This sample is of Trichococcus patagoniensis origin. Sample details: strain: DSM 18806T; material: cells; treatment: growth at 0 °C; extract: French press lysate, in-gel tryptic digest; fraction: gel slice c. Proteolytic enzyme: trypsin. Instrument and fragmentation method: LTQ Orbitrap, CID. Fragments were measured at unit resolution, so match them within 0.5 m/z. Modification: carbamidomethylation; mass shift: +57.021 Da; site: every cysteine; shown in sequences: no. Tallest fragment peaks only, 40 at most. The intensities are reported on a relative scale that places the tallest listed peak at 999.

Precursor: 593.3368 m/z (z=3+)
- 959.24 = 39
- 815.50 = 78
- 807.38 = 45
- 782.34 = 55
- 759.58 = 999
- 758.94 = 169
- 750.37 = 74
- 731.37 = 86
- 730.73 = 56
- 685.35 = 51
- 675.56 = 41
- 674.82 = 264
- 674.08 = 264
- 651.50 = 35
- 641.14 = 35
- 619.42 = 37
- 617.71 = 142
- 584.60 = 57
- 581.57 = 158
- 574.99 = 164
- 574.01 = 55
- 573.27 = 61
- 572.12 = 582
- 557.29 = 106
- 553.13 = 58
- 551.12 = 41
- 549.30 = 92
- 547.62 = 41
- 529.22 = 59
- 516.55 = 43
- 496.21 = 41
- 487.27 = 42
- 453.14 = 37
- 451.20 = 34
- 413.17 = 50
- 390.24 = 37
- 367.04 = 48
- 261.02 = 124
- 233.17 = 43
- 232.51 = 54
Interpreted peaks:
ion	m/z
a(2)	233.17
b(2)	261.02
b(4)-H2O	413.17
y(11)++	617.71
y(12)++	674.08
y(6)	685.35
y(13)++	731.37
y(14)++	759.58
y(7)-NH3	815.50
Assignment: M[+15.9949]LGLLEDASFPIKSLK - firm
Modifications: oxidation on M1
Chemical formula: C81H136N18O24S
Precursor error: +10.7 ppm
Bonds covered: 5 of 15
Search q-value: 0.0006
Species: Trichococcus patagoniensis
Precursor neutral mass: 1776.989 Da
Order not shown by the fragments: M1-L2, E6-F10, P11-K16